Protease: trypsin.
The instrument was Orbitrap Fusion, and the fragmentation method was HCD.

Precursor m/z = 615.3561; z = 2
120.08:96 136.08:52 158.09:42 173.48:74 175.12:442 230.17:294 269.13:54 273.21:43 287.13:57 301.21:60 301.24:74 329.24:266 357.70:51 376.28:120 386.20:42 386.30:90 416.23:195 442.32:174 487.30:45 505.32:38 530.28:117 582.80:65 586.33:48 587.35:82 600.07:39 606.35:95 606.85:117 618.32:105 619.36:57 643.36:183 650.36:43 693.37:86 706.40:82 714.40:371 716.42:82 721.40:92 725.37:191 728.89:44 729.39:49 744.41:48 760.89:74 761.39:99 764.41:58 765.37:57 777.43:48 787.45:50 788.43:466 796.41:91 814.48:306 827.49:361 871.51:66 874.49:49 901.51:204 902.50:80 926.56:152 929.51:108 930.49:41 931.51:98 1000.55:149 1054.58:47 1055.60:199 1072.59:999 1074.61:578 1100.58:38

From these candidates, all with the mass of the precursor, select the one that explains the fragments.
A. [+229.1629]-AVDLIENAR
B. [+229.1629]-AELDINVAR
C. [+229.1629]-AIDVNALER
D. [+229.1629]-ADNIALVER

Answer: D

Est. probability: 99%
Assignments: 158.09 y1-NH3, 175.12 y1, 230.17 tag ion, 273.21 a1, 287.13 y2-NH3, 301.21 b1, 386.20 y3-NH3, 416.23 b2, 530.28 b3, 587.35 y5, 606.35 prec-H2O 2+, 606.85 prec-NH3 2+, 643.36 b4, 714.40 b5, 814.48 y7, 827.49 b6, 926.56 b7, 929.51 y8, 1055.60 b8